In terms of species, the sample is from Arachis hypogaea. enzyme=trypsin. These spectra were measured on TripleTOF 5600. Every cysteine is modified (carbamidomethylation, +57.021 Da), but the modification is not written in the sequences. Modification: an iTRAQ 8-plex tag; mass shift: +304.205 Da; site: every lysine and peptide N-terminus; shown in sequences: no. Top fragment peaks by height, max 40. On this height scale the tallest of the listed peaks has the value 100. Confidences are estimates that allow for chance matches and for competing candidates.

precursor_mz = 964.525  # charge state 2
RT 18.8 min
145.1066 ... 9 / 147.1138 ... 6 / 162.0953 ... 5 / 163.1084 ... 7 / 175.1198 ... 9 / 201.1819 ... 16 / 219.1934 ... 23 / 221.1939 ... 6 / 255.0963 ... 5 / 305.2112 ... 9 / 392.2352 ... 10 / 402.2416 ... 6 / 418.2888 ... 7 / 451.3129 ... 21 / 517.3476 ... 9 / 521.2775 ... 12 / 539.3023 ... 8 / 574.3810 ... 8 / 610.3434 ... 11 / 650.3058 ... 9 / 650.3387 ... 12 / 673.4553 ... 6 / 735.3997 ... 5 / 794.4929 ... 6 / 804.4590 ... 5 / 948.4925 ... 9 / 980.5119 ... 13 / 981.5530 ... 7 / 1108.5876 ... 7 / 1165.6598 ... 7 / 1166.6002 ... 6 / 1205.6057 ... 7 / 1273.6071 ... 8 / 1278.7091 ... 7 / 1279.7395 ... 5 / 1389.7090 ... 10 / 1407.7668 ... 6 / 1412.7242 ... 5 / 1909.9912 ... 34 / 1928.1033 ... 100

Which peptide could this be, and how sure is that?
SEELGQGEAIAHNLR
Assignment confidence: 99%

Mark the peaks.
175.1198  y1
402.2416  y3
539.3023  y4
610.3434  y5
980.5119  y9
1108.5876  y10
1278.7091  y12
521.2775  b2
650.3387  b3
948.4925  b6
1205.6057  b9
1389.7090  b11
305.2112  whole tag